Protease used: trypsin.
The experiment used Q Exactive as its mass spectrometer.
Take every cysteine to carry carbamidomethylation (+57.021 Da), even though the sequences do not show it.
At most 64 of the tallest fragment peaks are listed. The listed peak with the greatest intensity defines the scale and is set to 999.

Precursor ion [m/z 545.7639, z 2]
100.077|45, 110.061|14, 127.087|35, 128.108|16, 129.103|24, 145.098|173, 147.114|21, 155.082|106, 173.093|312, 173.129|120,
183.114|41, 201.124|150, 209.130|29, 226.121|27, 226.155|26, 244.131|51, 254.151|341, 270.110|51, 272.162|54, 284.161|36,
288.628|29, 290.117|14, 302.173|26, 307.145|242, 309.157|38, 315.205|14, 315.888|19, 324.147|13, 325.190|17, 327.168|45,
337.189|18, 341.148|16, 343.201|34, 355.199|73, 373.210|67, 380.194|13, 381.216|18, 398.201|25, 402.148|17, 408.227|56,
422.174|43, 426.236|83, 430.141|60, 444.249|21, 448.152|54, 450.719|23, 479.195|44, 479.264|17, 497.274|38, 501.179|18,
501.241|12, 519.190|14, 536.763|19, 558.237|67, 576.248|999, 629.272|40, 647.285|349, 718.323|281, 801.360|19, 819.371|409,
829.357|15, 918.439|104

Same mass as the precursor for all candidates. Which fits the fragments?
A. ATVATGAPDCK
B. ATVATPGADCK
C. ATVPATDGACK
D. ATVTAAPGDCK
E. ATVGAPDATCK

Answer D: ATVTAAPGDCK. Matched fragment ions of the b and y series: 11 for A, 11 for B, 6 for C, 15 for D and 7 for E.

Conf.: near certain
Marked peaks:
y1: 147.114
y2: 307.145
y3: 422.174
y4: 479.195
y5: 576.248
y5++: 288.628
y6: 647.285
y6++: 324.147
y7: 718.323
y8: 819.371
y9: 918.439
b2: 173.093
b3: 272.162
b4: 373.210
b5: 444.249
y1-H2O: 129.103
y2-NH3: 290.117
y5-H2O: 558.237
y6-H2O: 629.272
y8-H2O: 801.360
y9-H2O++: 450.719
y10-H2O++: 501.241
b2-H2O: 155.082
b3-H2O: 254.151
b4-H2O: 355.199
b5-H2O: 426.236
b6-H2O: 497.274
a2: 145.098
p-H2O++: 536.763
internal TV-CO: 173.129
internal TV-H2O: 183.114
internal TV: 201.124
internal APG: 226.121
internal TAA: 244.131
internal PGD: 270.110
internal TVT-H2O: 284.161
internal TVT: 302.173
internal APGD: 341.148
internal VTAA: 343.201
internal PGDC: 430.141